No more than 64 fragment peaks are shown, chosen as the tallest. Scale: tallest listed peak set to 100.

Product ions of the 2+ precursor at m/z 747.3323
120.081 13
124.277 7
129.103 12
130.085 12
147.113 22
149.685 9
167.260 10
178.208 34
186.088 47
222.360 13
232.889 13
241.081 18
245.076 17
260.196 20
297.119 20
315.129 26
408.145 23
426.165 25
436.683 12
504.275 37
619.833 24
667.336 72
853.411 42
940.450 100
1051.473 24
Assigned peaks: 147.11 = y(1) +K, 260.20 = y(2) +L, 504.28 = y(4) +DE, 667.34 = y(5) +Y, 853.41 = y(6) +W, 940.45 = y(7) +S, 241.08 = b(2) +(pyro)-QE, 426.17 = b(4) +GQ, 129.10 = y(1)-H2O, 130.09 = y(1)-NH3, 1051.47 = y(8)-NH3, 408.15 = b(4)-H2O, 186.09 = GQ internal, 245.08 = DE internal, 297.12 = EGQ-H2O internal, 315.13 = EGQ internal
Best candidate: (pyro)-QEGQQSWYDELK - very strong, 99%
Modifications: cyclisation to pyroglutamate on the N-terminus; Formula: C66H92N16O24; Matched intensity: 79%; Bond coverage: 8 of 11; Source protein: Translocator protein isoform X1 (LOC113495402, A0A7E5VNL8); Location: 42-53; Measured neutral mass: 1492.650 Da; Order taken from the database: Q1-E2, G3-Q4, D9-E10

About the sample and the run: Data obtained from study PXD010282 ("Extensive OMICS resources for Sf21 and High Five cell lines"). The study covers Spodoptera frugiperda and Trichoplusia ni. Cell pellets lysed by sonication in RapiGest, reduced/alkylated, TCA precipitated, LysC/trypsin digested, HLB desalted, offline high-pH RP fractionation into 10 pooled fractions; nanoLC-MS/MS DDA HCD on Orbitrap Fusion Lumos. Sample details: strain: High Five; material: cells; extract: tryptic peptides, high pH reversed-phase prefractionated; method: MaxQuant Andromeda peak list, HCD FTMS. Digested with trypsin. Fragments with a clear isotope pattern were recalculated as singly charged ions.